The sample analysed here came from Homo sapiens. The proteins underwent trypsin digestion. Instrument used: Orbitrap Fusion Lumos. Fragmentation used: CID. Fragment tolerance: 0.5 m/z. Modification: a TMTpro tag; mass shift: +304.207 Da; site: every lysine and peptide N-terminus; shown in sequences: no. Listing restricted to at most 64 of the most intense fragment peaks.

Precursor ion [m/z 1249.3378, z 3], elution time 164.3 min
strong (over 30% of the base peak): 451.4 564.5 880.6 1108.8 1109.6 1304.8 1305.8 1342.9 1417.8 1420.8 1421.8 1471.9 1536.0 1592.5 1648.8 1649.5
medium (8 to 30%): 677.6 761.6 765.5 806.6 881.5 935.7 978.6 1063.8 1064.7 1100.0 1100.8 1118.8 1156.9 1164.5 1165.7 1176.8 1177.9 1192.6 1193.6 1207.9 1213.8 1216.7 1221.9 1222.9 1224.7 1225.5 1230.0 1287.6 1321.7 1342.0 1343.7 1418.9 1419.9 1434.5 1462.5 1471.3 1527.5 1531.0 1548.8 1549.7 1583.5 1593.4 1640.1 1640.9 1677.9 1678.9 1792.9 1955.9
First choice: TLM[Oxidation]VDPSQEVQENYNFLLQLQEELLK, probable, 90%
Mods: oxidation on M3
Precursor mass error: +3.6 ppm
Share of listed intensity explained: 48%
Species: Homo sapiens
Order taken from the database: T1-V4, P6-S7, N13-F16
Ion assignments:
- 451.4: y1+
- 564.5: y2+
- 677.6: y3+
- 765.5: b4+
- 806.6: y4+
- 880.6: b5+
- 881.5: b5+ isotope
- 935.7: y5+
- 1063.8: y6+
- 1064.7: y6+ isotope
- 1108.8: b16++
- 1176.8: y7+
- 1192.6: b8+
- 1193.6: b8+ isotope
- 1221.9: b18++
- 1304.8: y8+
- 1305.8: y8+ isotope
- 1321.7: b9+
- 1342.0: y19++
- 1417.8: y9+
- 1418.9: y9+ isotope
- 1420.8: b10+
- 1421.8: b10+ isotope
- 1531.0: y10+
- 1548.8: b11+
- 1549.7: b11+ isotope
- 1648.8: b25++
- 1677.9: b12+
- 1678.9: b12+ isotope